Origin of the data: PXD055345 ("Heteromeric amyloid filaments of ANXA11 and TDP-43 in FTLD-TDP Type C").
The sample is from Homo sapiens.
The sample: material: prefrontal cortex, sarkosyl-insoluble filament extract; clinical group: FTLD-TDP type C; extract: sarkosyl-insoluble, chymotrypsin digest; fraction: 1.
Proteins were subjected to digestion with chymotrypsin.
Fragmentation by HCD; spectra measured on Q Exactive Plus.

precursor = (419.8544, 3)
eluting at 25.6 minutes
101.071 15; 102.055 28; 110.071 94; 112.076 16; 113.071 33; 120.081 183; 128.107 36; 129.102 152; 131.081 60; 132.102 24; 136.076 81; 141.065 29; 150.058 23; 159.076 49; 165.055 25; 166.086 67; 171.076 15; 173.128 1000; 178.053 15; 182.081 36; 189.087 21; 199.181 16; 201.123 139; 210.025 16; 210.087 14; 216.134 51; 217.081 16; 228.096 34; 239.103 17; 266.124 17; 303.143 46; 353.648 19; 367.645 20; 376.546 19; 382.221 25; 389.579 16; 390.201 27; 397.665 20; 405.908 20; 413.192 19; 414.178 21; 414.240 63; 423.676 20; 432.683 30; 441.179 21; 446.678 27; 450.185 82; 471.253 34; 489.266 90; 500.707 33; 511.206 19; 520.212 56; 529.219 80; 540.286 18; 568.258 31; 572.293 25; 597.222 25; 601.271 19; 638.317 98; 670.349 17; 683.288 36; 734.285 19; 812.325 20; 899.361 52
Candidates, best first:
1. SLGTSEDHQHF (confidence 99%)
Mods: none | Monoisotopic mass: 1256.5422 Da | Mass error: -0.6 ppm | Matched intensity: 64% | Cleavages seen: 9 of 10 | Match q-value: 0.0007 | Protein match: Myeloid-derived growth factor (MYDGF, Q969H8) | Residues: 80-90 | Neutral mass: 1256.541 Da | Peptide ends: one end was not made by the enzyme | Residues whose order the peaks leave open: S1-L2
Marked peaks:
101.071 15 Imm-Q; 102.055 28 Imm-E; 110.071 94 Imm-H; 112.076 16 ?; 113.071 33 ?; 120.081 183 Imm-F; 128.107 36 ?; 129.102 152 ?; 131.081 60 int. GT-CO; 132.102 24 ?; 136.076 81 ?; 141.065 29 int. GT-H2O; 150.058 23 ?; 159.076 49 int. GT; 165.055 25 ?; 166.086 67 y1; 171.076 15 int. TS-H2O; 173.128 1000 a2; 178.053 15 ?; 182.081 36 ?; 189.087 21 int. TS; 199.181 16 ?; 201.123 139 b2; 210.025 16 ?; 210.087 14 ?; 216.134 51 ?; 217.081 16 int. SE; 228.096 34 ?; 239.103 17 ?; 266.124 17 int. HQ; 303.143 46 y2; 353.648 19 ?; 367.645 20 ?; 376.546 19 ?; 382.221 25 ?; 389.579 16 ?; 390.201 27 ?; 397.665 20 y6-H2O^2; 405.908 20 ?; 413.192 19 y3-H2O; 414.178 21 b8^2; 414.240 63 ?; 423.676 20 ?; 432.683 30 ?; 441.179 21 y7-H2O^2; 446.678 27 ?; 450.185 82 y7^2; 471.253 34 ?; 489.266 90 ?; 500.707 33 y8^2; 511.206 19 ?; 520.212 56 y9-H2O^2; 529.219 80 y9^2; 540.286 18 ?; 568.258 31 y4; 572.293 25 ?; 597.222 25 ?; 601.271 19 ?; 638.317 98 ?; 670.349 17 ?; 683.288 36 y5; 734.285 19 ?; 812.325 20 y6; 899.361 52 y7